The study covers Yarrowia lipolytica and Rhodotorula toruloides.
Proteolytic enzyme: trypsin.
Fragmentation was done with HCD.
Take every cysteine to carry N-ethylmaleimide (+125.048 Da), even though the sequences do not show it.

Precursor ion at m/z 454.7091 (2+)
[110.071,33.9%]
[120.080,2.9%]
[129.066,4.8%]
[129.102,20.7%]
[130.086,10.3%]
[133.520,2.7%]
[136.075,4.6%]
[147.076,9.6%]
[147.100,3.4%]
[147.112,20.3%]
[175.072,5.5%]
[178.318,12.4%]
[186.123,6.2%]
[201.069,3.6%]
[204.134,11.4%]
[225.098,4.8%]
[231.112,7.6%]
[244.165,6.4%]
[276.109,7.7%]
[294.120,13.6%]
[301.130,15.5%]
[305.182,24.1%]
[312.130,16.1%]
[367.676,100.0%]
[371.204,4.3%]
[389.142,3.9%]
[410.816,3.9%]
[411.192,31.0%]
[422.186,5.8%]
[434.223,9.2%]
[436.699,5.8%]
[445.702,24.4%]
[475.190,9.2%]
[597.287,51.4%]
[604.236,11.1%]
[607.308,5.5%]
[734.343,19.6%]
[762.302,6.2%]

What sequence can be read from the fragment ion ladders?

Precursor (2+) at m/z 454.7091: neutral mass 907.404 Da.

The y series goes from the C-terminus, and its starting value is water plus a proton (19.018):
y1 147.112: +128.094 = K
y2 204.134: +57.022 = G
y3 305.182: +101.048 = T
y4 434.223: +129.041 = E
y5 597.287: +163.064 = Y
y6 734.343: +137.056 = H
MH+ minus the last y ion: 174.07 = a gap consistent with S + S

b series (read from the N-terminus; start 1.007, a proton):
b2 175.072: +174.065 = a gap consistent with S + S
b3 312.130: +137.058 = H
b4 475.190: +163.060 = Y
b5 604.236: +129.046 = E
b7 762.302: +158.066 = a gap, perhaps A + S, or G + T
Going from the last b ion to the whole peptide (MH+ minus water): 128.10 = K

Putting the steps together: <gap 174.065>HYETGK. This is not a full sequence.

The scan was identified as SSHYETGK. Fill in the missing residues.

- SS: calculated 174.064, observed 174.065
Total: 907.404 Da calculated, 907.404 Da from the precursor.

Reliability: 0.99
Peak identities: 110.071 -> immonium H | 129.102 -> y1-H2O | 130.086 -> y1-NH3 | 136.075 -> immonium Y | 147.076 -> a2 | 147.112 -> y1 | 175.072 -> b2 | 186.123 -> y2-H2O | 204.134 -> y2 | 225.098 -> SH internal | 294.120 -> b3-H2O | 301.130 -> HY internal | 305.182 -> y3 | 312.130 -> b3 | 367.676 -> y6(2+) | 411.192 -> y7(2+) | 434.223 -> y4 | 445.702 -> precursor-H2O(2+) | 475.190 -> b4 | 597.287 -> y5 | 604.236 -> b5 | 734.343 -> y6 | 762.302 -> b7